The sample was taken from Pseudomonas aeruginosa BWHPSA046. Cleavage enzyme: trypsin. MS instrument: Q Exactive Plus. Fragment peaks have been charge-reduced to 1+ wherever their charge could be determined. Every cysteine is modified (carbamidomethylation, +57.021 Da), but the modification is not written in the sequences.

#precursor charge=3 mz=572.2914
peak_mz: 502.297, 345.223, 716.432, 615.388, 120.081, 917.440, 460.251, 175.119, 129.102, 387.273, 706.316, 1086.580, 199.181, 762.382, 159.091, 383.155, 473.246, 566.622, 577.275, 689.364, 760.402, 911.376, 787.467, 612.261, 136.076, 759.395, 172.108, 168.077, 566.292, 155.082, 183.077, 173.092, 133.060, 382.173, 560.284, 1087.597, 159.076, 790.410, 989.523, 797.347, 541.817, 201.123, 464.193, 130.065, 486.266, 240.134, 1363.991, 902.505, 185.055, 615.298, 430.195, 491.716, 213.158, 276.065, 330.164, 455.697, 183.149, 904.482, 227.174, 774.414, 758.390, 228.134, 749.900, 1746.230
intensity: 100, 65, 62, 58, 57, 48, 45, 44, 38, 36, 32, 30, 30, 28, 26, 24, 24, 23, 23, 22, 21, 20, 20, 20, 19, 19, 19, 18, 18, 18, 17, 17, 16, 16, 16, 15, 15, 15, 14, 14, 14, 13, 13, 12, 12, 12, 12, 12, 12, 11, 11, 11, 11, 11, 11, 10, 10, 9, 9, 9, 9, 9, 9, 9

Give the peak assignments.
172.108 = a2 | 175.119 = y1 | 183.077 = b2-NH3 | 330.164 = TLD internal | 387.273 = y3 | 430.195 = EGKD internal | 455.697 = b9-H2O(2+) | 486.266 = y9-H2O(2+) | 491.716 = b10-NH3(2+) | 502.297 = y4 | 566.292 = p-H2O(3+) | 566.622 = p-NH3(3+) | 612.261 = b6-NH3 | 615.388 = y5 | 716.432 = y6 | 758.390 = y14(2+) | 787.467 = y7 | 902.505 = y8 | 911.376 = b9-NH3 | 989.523 = y9 | 1086.580 = y10

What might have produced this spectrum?
QAEGKDPSDATLDVIR
Est. probability: 0.99

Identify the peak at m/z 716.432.
The signal at m/z 716.432 is annotated y6: the last 6 residues (TLDVIR), charge 1+.

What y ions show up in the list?
y1, y3, y4, y5, y6, y7, y8, y9, y10 and y14.

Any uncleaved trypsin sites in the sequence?
Cleavage did not occur after K5; the total is 1.